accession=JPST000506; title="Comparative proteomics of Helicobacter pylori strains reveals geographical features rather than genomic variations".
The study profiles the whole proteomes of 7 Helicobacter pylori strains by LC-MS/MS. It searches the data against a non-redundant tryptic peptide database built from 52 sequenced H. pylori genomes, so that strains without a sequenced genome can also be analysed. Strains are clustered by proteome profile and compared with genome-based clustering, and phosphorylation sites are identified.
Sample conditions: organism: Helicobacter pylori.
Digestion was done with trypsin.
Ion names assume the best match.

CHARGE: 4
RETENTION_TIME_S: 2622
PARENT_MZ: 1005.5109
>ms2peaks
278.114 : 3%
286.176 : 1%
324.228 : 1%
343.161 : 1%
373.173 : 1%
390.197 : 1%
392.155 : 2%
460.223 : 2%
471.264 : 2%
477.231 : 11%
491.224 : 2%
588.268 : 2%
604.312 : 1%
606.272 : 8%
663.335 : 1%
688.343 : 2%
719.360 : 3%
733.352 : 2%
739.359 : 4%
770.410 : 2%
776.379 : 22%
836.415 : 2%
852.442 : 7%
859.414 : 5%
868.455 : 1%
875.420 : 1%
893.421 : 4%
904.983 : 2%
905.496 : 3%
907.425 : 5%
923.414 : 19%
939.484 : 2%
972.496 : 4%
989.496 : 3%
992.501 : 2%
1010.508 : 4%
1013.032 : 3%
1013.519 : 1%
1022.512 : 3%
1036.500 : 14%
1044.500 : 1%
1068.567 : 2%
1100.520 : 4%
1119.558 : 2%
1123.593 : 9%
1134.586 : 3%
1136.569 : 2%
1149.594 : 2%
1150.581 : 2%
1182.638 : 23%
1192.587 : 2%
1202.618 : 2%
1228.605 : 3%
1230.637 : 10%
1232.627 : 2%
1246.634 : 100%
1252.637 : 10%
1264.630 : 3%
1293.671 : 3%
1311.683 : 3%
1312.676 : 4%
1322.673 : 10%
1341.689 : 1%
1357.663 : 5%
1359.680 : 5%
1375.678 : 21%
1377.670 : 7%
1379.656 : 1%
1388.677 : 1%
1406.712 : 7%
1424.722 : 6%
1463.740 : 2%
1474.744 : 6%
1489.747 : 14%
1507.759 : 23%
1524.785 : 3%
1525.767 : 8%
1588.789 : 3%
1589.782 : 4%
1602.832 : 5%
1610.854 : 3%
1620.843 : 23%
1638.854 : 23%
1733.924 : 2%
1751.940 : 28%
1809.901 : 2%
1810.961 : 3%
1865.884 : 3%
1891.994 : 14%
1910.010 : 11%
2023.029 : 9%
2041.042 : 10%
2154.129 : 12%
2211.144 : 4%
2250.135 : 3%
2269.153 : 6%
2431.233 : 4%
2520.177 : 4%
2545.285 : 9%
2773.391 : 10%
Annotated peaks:
internal YN 278.114
internal PLI 324.228
internal NVE 343.161
y3-NH3 373.173
y3 390.197
internal GGYN 392.155
internal PLIM[+15.9949] 471.264
y4 477.231
y5-H2O 588.268
y5 606.272
y12 2+ 688.343
y6 719.360
b6 739.359
y7 776.379
b7 852.442
y8-CH4SO 859.414
b17 2+ 904.983
y8 923.414
y9-CH4SO 972.496
b9-H2O 992.501
b9 1010.508
y9 1036.500
b20-H2O 2+ 1068.567
b10 1123.593
b22 2+ 1134.586
y10 1149.594
y11-CH4SO 1182.638
y11 1246.634
b11 1252.637
b24-NH3 2+ 1264.630
y12-CH4SO 1311.683
y12-CH4SO iso1 1312.676
b25 2+ 1322.673
y12-H2O 1357.663
y12 1375.678
b13-H2O 1406.712
b13 1424.722
y13 1474.744
b14-H2O 1507.759
y14-CH4SO 1524.785
b14 1525.767
y14 1588.789
y14 iso1 1589.782
a15 1610.854
b15-H2O 1620.843
b15 1638.854
b16-H2O 1733.924
b16 1751.940
y17 1865.884
b18-H2O 1891.994
b18 1910.010
b19-H2O 2023.029
b19 2041.042
b20 2154.129
b21 2211.144
b23 2431.233
b24 2545.285
b26 2773.391
Rank 1: KLEC[+57.0215]AHISALEATTLLGTMLGGYNVEPLIM[+15.9949]GLESQDK - 0.99
Formula: C174H288N44O58S3
Monoisotopic mass: 4018.0101 Da
Precursor error: +1.1 ppm